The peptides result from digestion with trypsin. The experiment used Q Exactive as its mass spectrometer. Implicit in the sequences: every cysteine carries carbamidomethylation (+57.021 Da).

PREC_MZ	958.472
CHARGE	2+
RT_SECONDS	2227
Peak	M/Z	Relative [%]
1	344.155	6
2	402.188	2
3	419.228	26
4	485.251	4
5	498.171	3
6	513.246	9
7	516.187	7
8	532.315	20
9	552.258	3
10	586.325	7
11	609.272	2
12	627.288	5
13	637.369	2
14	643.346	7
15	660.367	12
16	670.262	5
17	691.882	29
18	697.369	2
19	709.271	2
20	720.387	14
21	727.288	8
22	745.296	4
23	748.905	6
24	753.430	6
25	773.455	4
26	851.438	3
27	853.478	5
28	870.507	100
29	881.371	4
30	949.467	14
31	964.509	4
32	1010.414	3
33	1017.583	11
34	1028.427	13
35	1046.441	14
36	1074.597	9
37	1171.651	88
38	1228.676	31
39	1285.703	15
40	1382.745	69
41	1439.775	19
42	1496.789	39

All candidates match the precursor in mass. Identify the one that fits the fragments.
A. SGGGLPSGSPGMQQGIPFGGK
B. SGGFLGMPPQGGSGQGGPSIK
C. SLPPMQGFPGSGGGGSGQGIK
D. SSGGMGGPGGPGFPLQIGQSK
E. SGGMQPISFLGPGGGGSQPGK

Answer: D
Ion types: b and y; matched: 0 for A, 0 for B, 0 for C, 20 for D and 0 for E.

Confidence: confident
Interpreted peaks: 419.228 = y4 | 513.246 = int PGGPGF | 516.187 = b7-H2O | 532.315 = y5 | 586.325 = y11(2+) | 637.369 = int PLQIGQ | 643.346 = y13(2+) | 660.367 = y6 | 670.262 = b9-H2O | 691.882 = y14(2+) | 720.387 = y15(2+) | 727.288 = b10-H2O | 745.296 = b10 | 748.905 = y16(2+) | 773.455 = y7 | 853.478 = y8-NH3 | 870.507 = y8 | 881.371 = b12-H2O | 949.467 = precursor-H2O(2+) | 1017.583 = y9 | 1028.427 = b13-H2O | 1046.441 = b13 | 1074.597 = y10 | 1171.651 = y11 | 1228.676 = y12 | 1285.703 = y13 | 1382.745 = y14 | 1439.775 = y15 | 1496.789 = y16